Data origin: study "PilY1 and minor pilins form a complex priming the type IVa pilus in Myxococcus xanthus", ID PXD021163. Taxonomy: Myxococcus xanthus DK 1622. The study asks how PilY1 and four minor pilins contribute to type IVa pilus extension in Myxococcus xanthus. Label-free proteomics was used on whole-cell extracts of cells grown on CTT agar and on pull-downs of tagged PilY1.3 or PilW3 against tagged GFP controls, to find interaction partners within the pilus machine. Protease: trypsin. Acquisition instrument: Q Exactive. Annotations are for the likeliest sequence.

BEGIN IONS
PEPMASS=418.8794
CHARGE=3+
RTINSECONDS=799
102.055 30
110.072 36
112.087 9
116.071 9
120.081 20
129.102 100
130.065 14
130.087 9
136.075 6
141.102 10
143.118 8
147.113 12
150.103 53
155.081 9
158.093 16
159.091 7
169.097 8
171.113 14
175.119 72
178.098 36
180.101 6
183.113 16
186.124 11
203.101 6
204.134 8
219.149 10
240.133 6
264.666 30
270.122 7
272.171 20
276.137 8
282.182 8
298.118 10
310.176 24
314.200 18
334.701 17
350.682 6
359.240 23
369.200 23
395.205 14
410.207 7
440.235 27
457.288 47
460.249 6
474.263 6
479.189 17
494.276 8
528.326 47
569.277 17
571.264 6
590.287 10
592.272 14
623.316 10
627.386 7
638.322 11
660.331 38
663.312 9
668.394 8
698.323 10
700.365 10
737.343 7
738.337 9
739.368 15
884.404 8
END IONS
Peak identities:
y1 +R	175.12
y3 +GH	369.20
y4 +A	440.24
y5 +E	569.28
y6 +E	698.32
y7 +W	884.40
y9(2+) +KE	571.26
y1-NH3	158.09
y5-H2O(2+)	276.14
Imm-E	102.06
Imm-H	110.07
Imm-R-NH3	112.09
Imm-W	159.09
Match: IKEWEEAGHR
Confidence: possible, 50%
Not ruled out: LKEWEEAGHR - possible, 50%
I/L variants: identical fragment masses.
Precursor neutral mass: 1253.616 Da